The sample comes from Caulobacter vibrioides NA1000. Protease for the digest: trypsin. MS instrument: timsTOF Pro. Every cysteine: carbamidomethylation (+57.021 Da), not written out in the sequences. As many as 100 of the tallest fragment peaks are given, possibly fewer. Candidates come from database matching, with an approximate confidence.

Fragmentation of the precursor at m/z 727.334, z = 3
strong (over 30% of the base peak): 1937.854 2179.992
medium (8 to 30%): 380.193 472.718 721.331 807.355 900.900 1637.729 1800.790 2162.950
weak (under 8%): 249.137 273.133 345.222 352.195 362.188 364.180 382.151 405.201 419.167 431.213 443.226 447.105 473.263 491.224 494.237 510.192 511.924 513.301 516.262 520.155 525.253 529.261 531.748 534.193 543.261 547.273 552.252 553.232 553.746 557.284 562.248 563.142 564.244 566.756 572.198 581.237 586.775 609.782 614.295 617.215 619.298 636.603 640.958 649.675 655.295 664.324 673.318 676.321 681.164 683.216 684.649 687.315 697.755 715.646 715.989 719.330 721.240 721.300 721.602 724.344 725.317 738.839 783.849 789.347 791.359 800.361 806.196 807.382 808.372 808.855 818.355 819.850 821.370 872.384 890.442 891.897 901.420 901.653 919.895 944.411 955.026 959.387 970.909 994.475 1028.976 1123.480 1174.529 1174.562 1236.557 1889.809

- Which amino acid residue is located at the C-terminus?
  Arginine (R)

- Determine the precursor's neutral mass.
  2178.980 Da, found by subtracting 1.00728 from the m/z and multiplying the difference by 3.

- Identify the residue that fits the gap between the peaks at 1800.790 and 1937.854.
  Here the gap is 137.064, a match for histidine (H) with its residue mass of 137.059.

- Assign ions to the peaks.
  parent 2179.992 | y_17 1937.854 | y_16 1800.790 | parent-H2O^3 721.331 | y_7 807.355 | b_3 380.193 | y_15 1637.729 | y_16^2 900.900 | y_8^2 472.718 | y_3 345.222 | y_5 547.273 | y_14^2 783.849 | y_6 676.321 | y_9^2 529.261 | b_4 543.261 | y_11^2 655.295 | y_13^2 719.330 | y_8 944.411 | b_6-H2O 725.317 | y_16-H2O^2 891.897 | b_10^2 562.248 | b_10-H2O^2 553.232 | b_12^2 687.315 | y_7-H2O 789.347 | b_3-H2O 362.188 | b_10 1123.480 | b_11 1236.557 | a_3 352.195 | y_10^2 586.775 | b_11-H2O^2 609.782 | b_7 800.361 | y_4-NH3 443.226 | b_4-H2O 525.253 | b_5 614.295

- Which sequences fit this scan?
  EIHYAEGAHDLHMESDAVR
Reliability: almost certain, 99%

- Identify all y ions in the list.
  y3, y5, y6, y7, y8, y9, y10, y11, y13, y14, y15, y16 and y17.

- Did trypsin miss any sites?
  None were missed.

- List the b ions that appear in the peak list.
  b3, b4, b5, b7, b10, b11 and b12.